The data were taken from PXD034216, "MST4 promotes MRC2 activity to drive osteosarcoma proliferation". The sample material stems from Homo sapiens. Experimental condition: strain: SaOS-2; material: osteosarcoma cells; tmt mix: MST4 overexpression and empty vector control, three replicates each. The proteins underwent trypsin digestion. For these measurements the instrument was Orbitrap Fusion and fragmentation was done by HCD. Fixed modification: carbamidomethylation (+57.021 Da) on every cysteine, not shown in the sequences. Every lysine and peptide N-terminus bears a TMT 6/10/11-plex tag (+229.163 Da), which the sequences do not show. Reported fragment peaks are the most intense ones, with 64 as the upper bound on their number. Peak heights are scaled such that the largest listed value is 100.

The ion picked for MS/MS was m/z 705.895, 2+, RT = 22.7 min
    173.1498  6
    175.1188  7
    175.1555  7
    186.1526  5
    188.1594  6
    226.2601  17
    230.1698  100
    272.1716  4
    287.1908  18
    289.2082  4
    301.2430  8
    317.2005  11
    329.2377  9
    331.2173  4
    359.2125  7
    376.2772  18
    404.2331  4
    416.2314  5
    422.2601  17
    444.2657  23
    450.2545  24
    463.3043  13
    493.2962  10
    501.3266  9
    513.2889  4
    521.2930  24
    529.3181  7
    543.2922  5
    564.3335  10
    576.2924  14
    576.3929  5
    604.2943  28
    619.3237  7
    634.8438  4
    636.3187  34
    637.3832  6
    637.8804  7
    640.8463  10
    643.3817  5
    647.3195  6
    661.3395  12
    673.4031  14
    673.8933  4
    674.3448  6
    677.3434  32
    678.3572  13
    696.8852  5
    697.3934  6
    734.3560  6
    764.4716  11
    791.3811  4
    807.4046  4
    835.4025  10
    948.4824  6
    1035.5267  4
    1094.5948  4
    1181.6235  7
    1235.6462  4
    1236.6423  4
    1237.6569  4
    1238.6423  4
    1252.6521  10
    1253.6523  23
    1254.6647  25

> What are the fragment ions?
376.2772 (y1 +K), 463.3043 (y2 +S), 576.3929 (y3 +L), 764.4716 (y5 +ST), 1094.5948 (y8 +SNE), 317.2005 (b1 +S), 404.2331 (b2 +S), 647.3195 (b4 +NE), 734.3560 (b5 +S), 835.4025 (b6 +T), 948.4824 (b7 +L), 1035.5267 (b8 +S), 289.2082 (a1), 619.3237 (a4), 807.4046 (a6), 696.8852 (precursor-H2O++), 697.3934 (precursor-NH3++), 230.1698 (cleaved tag)

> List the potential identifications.
1. SSNESTLSK, probability 99%

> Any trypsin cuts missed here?
None present.

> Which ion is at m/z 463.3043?
m/z 463.3043 represents y2, namely the last 2 residues (SK), charge 1+.

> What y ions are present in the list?
y1, y2, y3, y5 and y8.

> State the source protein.
DmX-like protein 1 (DMXL1, Q9Y485), residues 1426 to 1434.